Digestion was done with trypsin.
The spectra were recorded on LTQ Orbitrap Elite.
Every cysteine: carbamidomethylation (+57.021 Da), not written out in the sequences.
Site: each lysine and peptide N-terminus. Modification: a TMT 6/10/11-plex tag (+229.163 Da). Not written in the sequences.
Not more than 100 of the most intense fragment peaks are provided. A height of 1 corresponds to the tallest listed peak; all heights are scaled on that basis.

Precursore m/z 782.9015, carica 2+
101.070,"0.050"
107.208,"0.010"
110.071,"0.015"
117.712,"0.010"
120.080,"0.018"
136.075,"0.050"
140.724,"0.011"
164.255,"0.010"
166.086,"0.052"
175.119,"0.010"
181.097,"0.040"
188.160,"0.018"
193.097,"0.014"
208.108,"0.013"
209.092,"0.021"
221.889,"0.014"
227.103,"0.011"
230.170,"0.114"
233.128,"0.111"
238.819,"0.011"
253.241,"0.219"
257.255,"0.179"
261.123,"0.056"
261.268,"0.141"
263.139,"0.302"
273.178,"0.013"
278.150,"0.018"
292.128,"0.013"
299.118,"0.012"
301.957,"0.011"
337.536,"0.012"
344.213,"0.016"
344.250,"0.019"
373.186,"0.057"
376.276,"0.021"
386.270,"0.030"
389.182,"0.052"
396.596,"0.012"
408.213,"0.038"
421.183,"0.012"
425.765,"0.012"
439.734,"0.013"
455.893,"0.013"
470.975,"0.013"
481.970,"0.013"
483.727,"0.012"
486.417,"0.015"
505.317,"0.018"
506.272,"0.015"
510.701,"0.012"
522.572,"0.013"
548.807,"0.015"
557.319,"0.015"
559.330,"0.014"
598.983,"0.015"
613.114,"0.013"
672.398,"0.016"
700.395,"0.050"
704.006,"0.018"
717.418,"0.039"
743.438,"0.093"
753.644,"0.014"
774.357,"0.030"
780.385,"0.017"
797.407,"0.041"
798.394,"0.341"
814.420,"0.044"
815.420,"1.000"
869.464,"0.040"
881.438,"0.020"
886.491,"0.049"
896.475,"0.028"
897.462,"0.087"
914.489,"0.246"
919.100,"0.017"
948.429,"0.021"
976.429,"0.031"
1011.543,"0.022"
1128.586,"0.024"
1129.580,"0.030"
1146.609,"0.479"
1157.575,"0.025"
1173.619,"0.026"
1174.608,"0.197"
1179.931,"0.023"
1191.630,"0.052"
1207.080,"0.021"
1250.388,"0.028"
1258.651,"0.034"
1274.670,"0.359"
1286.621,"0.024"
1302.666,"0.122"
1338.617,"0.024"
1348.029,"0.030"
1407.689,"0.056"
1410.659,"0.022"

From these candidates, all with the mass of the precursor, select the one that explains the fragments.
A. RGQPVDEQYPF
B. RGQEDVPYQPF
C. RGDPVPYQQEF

Option: B; peptide: RGQEDVPYQPF.

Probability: 99%
Fragment assignments: 101.070 (imm(Q)), 120.080 (imm(F)), 136.075 (imm(Y)), 166.086 (y1), 230.170 (intact tag), 233.128 (int. PY-CO), 261.123 (int. PY), 263.139 (y2), 292.128 (int. YQ), 373.186 (y3-H2O), 386.270 (b1), 389.182 (int. PYQ), 408.213 (b5++), 506.272 (b7++), 672.398 (a4), 700.395 (b4), 797.407 (b5-H2O), 798.394 (b5-NH3), 815.420 (b5), 886.491 (a6), 896.475 (b6-H2O), 897.462 (b6-NH3), 914.489 (b6), 1011.543 (b7), 1146.609 (a8), 1157.575 (b8-NH3), 1174.608 (b8), 1274.670 (a9), 1302.666 (b9)